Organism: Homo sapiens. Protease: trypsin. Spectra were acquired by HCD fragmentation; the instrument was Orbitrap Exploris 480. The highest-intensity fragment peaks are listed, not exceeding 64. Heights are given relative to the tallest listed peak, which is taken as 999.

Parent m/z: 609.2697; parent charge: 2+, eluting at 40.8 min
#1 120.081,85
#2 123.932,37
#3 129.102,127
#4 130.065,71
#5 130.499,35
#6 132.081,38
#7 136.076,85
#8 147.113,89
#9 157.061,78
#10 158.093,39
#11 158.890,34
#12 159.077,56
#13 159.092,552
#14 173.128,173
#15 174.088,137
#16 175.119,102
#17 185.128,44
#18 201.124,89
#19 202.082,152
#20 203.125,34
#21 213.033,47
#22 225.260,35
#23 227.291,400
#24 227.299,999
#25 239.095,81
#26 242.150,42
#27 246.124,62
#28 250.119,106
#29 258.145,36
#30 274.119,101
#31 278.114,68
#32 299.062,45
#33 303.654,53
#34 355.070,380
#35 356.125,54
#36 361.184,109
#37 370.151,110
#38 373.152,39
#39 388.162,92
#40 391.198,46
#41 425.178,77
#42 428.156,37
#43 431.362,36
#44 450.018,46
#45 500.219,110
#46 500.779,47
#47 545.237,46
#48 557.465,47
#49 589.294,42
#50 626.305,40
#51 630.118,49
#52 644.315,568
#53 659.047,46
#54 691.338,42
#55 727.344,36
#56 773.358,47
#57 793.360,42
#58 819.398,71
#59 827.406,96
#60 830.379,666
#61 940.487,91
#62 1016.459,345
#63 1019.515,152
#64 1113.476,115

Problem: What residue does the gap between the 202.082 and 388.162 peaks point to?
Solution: Measured gap 186.080 versus residue mass 186.079: a match to tryptophan (W).

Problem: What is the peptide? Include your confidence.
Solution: {"NSWGEPWGER": 0.99}

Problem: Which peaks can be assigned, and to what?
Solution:
y7 830.379
y5 644.315
imm W 159.092
y8 1016.459
b2 202.082
a2 174.088
y8-NH3++ 500.219
b3-H2O 370.151
y3 361.184
y1 175.119
b3 388.162
y6 773.358
y5-H2O 626.305
WGE internal 373.152
y1-NH3 158.093
b4-NH3 428.156

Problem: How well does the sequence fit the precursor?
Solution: Error -1.1 ppm vs. calculated m/z 609.2703.

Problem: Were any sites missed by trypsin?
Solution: Zero.

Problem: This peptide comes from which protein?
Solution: Cathepsin Z (CTSZ, Q9UBR2), residues 261 to 270.

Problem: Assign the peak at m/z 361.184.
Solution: Peak m/z 361.184 -> y3: the last 3 residues (GER), charge 1+.